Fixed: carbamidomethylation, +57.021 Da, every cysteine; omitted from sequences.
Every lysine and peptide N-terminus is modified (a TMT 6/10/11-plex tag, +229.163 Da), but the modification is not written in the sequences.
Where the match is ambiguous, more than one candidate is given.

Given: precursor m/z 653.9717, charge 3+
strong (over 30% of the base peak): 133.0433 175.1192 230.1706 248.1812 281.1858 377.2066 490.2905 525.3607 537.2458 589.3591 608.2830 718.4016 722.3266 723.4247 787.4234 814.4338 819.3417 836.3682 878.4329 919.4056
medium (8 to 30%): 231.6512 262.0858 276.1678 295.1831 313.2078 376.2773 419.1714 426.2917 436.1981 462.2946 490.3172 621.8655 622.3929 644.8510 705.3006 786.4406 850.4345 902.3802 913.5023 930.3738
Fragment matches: y1 +R = 175.1192, y2 +T = 276.1678, y3 +C = 436.1981, y4 +T = 537.2458, y5 +A = 608.2830, y6 +N = 722.3266, y7 +N = 836.3682, b1 +M[Oxidation] = 377.2066, b2 +I = 490.2905, b3 +V = 589.3591, b4 +E = 718.4016, b5 +C = 878.4329, y3-17 = 419.1714, y6-17 = 705.3006, y7-17 = 819.3417, y8-64 = 919.4056, b2-64 = 426.2917, b3-64 = 525.3607, b5-64 = 814.4338, b6-64 = 913.5023, a2 = 462.2946, a5 = 850.4345, internal-M[Oxidation]N = 262.0858, C(cam) immonium = 133.0433, cleaved tag = 230.1706
Top candidate: M[Oxidation]IVECVM[Oxidation]NNATCTR
How sure: firm, 99%
Chemical formula: C74[13C]4H135N22[15N]O27S4
Calculated mass: 1958.8885 Da
Error: +2.4 ppm
Share of listed intensity explained: 72%
Backbone bonds with an ion: 12 of 13
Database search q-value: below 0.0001
Protein: Fatty acid-binding protein 5 (Fabp5, Q05816)
Location: 116-129
Neutral mass: 1958.893 Da
Order taken from the database: V6-M7

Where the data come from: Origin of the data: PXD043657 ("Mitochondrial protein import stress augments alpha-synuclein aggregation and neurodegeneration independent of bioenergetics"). The sample is from Mus musculus. Recorded for this sample: material: spinal cord, Triton X-100 insoluble fraction; extract: 0.5% Triton X-100 insoluble fraction. The peptides result from digestion with trypsin. Mass spectrometer used: Orbitrap Fusion Lumos.